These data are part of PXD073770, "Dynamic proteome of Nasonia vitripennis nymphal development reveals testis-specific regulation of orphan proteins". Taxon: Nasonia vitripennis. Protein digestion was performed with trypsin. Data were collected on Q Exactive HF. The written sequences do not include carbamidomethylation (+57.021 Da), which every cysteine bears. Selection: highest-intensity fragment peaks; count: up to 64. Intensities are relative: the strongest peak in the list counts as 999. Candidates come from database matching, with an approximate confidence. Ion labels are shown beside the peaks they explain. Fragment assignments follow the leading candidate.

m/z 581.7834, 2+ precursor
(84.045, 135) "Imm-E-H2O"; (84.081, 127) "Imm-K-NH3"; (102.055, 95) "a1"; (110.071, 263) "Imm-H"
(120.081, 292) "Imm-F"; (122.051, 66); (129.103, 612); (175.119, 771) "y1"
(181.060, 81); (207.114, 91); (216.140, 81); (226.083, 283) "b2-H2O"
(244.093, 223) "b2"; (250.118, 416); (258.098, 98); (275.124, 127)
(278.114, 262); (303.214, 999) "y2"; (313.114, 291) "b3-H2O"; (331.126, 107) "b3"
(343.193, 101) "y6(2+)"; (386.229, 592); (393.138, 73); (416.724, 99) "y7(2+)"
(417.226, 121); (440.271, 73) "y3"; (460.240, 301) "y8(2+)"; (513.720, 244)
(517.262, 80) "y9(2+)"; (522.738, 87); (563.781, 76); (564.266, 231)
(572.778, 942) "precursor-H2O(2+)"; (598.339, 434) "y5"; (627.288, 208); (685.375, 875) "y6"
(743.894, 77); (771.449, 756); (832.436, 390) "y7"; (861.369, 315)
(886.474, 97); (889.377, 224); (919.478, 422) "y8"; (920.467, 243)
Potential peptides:
1. ENSFSGTHKR [confident]
Modified residues: none
Molecular formula: C48H75N17O17
Calculated mass: 1161.5527 Da
Mass error: -0.4 ppm
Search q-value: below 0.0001
Residues whose order the peaks leave open: G6-T7
Probably co-isolated: NYDPQKDKR [z=2] - 278.114 (b2) | 393.138 (b3) | 771.449 (y6) | 861.369 (b7) | 886.474 (y7)